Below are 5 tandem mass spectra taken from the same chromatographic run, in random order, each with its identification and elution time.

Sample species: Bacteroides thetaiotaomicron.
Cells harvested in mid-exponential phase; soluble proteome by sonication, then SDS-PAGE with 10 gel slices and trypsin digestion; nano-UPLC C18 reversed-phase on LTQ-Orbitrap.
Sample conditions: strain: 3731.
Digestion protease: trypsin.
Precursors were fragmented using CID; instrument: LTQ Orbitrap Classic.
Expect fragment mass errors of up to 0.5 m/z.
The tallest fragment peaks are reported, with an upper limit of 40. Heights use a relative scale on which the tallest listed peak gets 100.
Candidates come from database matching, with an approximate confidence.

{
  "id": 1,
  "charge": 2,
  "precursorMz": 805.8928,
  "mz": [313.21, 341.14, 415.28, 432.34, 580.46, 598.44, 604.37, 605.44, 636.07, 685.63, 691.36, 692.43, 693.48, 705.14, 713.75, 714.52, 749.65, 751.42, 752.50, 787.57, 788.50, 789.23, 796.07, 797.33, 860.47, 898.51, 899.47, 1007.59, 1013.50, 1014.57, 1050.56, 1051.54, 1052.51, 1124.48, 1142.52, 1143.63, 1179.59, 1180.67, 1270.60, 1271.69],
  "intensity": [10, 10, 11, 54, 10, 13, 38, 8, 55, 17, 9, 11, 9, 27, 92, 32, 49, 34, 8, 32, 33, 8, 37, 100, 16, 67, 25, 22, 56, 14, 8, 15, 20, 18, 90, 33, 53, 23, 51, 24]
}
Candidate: IAGVKEDFFGDNGGGK
Confidence: 99%
Could also be: none found
Interpreted peaks:
a4 313.21
b4 341.14
y5-NH3 415.28
y5 432.34
b6-H2O 580.46
b6 598.44
y7 604.37
y7 13C 605.44
y12++ 636.07
y13++ 685.63
y15++ 749.65
y8 751.42
y8 13C 752.50
prec-H2O++ 797.33
b8 860.47
y9 898.51
y9 13C 899.47
b9 1007.59
y10 1013.50
y10 13C 1014.57
y11-H2O 1124.48
y11 1142.52
y11 13C 1143.63
b11 1179.59
b11 13C 1180.67
y12 1270.60
y12 13C 1271.69
Elution time: 49.8 minutes

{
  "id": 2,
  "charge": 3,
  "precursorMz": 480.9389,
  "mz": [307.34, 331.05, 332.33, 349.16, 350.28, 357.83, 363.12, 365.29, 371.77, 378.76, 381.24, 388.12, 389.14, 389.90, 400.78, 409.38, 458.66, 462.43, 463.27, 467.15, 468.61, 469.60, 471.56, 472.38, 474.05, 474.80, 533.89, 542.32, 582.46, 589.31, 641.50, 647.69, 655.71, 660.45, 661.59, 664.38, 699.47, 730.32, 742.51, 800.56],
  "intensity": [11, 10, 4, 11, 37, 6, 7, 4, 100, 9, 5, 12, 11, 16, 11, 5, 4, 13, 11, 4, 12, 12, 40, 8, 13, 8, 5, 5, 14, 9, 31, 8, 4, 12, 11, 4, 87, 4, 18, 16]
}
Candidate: KALDNVTPQVEVK
Confidence: 99%
Could also be: none found
Interpreted peaks:
y6++ 350.28
b7++ 371.77
y7++ 400.78
b10++ 533.89
b5 542.32
b6 641.50
y6 699.47
b7 742.51
y7 800.56
Elution time: 37.3 minutes

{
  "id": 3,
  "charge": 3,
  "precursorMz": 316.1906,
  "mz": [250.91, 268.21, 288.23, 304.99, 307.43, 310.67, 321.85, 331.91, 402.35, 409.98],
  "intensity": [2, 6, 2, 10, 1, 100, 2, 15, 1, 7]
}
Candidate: KRPYNLR
Confidence: 99%
Could also be: none found
Interpreted peaks:
b2-NH3 268.21
y5++ 331.91
y6++ 409.98
Elution time: 42.9 minutes

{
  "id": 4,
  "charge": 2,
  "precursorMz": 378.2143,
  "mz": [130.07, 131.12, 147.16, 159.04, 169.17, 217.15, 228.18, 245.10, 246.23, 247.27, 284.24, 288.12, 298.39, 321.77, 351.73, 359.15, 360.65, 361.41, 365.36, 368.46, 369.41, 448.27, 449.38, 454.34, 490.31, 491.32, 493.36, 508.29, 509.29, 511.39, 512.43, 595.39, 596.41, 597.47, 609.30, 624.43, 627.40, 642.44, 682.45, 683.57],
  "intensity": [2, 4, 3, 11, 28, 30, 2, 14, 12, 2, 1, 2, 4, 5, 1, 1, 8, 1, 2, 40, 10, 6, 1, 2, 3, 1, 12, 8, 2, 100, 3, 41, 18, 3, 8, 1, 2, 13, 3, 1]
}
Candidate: LMGGLHK
Confidence: 99%
Could also be: none found
Interpreted peaks:
y1 147.16
a2 217.15
b2 245.10
y6++ 321.77
y5-H2O 493.36
y5 511.39
y5 13C 512.43
b6 609.30
y6 642.44
Elution time: 20.8 minutes

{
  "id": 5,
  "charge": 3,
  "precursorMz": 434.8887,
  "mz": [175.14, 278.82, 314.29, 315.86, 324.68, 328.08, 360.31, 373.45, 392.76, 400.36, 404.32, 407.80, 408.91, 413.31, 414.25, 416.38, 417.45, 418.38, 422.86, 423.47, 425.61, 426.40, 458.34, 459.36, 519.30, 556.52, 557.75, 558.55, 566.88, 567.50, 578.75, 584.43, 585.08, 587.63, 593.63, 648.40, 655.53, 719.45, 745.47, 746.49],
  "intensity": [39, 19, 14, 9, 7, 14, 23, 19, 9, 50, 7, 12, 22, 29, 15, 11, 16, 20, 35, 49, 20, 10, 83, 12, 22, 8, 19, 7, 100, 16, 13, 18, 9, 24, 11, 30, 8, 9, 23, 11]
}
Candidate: AVKDGLAEDEQK
Confidence: 99%
Could also be: none found
Interpreted peaks:
y5++ 324.68
y6++ 360.31
b8++ 392.76
y3 404.32
y4 519.30
y10++ 566.88
b11++ 578.75
b6 584.43
y5 648.40
b7 655.53
y6 719.45
Elution time: 15.7 minutes